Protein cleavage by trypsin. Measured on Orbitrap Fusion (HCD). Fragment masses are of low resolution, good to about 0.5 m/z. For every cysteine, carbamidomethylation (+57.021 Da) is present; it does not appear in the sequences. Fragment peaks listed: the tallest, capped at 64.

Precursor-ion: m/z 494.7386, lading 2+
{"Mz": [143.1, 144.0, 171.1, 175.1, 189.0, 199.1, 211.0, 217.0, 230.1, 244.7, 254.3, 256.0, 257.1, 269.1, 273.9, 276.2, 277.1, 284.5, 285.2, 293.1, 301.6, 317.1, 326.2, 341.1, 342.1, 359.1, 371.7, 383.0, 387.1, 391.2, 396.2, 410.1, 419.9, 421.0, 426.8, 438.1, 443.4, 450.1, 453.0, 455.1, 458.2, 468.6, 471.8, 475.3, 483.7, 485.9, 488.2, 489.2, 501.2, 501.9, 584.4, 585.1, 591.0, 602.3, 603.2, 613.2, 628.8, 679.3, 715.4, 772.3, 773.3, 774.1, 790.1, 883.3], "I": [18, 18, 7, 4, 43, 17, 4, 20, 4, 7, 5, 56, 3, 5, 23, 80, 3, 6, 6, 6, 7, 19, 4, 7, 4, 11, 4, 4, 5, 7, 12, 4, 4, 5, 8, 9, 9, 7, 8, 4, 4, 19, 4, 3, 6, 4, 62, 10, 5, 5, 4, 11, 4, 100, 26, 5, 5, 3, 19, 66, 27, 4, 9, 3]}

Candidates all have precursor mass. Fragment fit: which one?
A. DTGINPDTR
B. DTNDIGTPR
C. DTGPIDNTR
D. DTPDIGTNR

Result: A, DTGINPDTR. Matched b and y ion counts: 13 for A, 4 for B, 9 for C and 4 for D.

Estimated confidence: 99%
Fragment annotation: [(175.1, "y1"), (189.0, "a2"), (199.1, "b2-18"), (217.0, "b2"), (256.0, "b3-18"), (273.9, "b3"), (276.2, "y2"), (301.6, "y5^2+"), (359.1, "a4"), (387.1, "b4"), (391.2, "y3"), (488.2, "y4"), (489.2, "y4 M+1"), (501.2, "b5"), (585.1, "y5-17"), (602.3, "y5"), (603.2, "y5 M+1"), (715.4, "y6"), (772.3, "y7"), (773.3, "y7 M+1")]